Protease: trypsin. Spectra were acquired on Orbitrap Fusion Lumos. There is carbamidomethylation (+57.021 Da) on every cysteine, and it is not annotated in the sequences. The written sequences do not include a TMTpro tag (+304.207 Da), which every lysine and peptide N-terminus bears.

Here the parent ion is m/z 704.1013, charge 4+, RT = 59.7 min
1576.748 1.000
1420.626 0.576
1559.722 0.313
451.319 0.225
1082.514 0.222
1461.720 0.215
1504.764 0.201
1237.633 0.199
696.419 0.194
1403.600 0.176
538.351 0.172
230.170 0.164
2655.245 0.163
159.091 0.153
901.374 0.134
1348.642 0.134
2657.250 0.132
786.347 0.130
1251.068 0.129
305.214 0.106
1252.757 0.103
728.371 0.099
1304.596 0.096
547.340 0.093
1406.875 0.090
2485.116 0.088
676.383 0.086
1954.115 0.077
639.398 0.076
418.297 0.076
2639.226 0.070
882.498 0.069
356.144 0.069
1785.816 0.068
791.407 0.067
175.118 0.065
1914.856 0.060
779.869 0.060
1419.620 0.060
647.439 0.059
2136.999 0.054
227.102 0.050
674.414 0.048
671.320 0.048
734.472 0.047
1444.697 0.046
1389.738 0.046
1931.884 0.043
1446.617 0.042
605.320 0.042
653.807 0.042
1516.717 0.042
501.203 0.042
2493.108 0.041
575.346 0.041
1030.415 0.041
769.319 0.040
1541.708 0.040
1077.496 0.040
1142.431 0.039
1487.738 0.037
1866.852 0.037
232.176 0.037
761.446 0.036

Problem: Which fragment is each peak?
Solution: 451.32: y1+, 538.35: y2+, 639.40: y3+, 696.42: y4+, 882.50: y5+, 1237.63: y8+, 418.30: b1+, 547.34: b2+, 676.38: b3+, 791.41: b4+, 1461.72: b9+, 1576.75: b10+, 1931.88: b13+, 1444.70: b9-NH3+, 1559.72: b10-NH3+, 779.87: b10-H2O++, 1785.82: b12-NH3+, 1914.86: b13-NH3+, 227.10: int PE, 356.14: int PEE, 501.20: int NRDD, 159.09: imm(W), 305.21: tag ion

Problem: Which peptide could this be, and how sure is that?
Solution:
  LEEDRENRDDPEEWGTSK [99%]

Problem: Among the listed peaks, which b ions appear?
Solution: b1, b2, b3, b4, b9, b10 and b13.

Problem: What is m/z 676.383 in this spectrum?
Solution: m/z 676.383, ion b3+, the first 3 residues (LEE), charge 1+.

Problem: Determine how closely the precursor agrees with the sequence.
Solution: theoretical_mz=704.1013; error=0.0 ppm.